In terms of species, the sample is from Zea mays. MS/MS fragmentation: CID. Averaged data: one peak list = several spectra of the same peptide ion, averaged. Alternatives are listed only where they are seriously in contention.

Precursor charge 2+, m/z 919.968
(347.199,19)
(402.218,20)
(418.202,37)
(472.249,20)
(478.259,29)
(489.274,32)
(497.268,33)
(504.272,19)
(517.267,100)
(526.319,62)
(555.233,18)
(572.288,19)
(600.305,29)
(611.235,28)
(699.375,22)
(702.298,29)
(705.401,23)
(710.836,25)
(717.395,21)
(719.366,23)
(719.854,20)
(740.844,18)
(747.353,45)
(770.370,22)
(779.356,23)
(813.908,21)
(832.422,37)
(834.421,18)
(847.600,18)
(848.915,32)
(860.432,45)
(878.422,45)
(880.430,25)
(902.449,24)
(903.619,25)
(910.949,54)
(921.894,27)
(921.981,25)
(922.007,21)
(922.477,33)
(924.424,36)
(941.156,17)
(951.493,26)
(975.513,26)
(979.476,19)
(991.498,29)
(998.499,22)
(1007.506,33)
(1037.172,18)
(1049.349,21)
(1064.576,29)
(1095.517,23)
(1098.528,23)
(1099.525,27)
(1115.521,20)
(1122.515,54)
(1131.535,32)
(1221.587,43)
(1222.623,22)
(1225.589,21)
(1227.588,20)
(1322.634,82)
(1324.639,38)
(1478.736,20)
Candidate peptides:
1. AAAFGVTVDFIDQELSR, probability 0.99
Mods: none
Chemical formula: C82H127N21O27
Monoisotopic mass: 1837.9210 Da
Matched intensity: 38%
Bonds covered: 10 of 16
Residues the ladder does not order: A3-F4, D12-Q13, E14-R17
Peak identities: b5 at 418.202 | a6 at 489.274 | y4 at 504.272 | b6 at 517.267 | b7-H2O at 600.305 | b8-H2O at 699.375 | b8 at 717.395 | y6 at 747.353 | b9 at 832.422 | y15 2+ at 848.915 | y7 at 860.432 | parent-H2O 2+ at 910.949 | b10 at 979.476 | y8 at 1007.506 | y9 at 1122.515 | y10 at 1221.587 | y11 at 1322.634 | y13 at 1478.736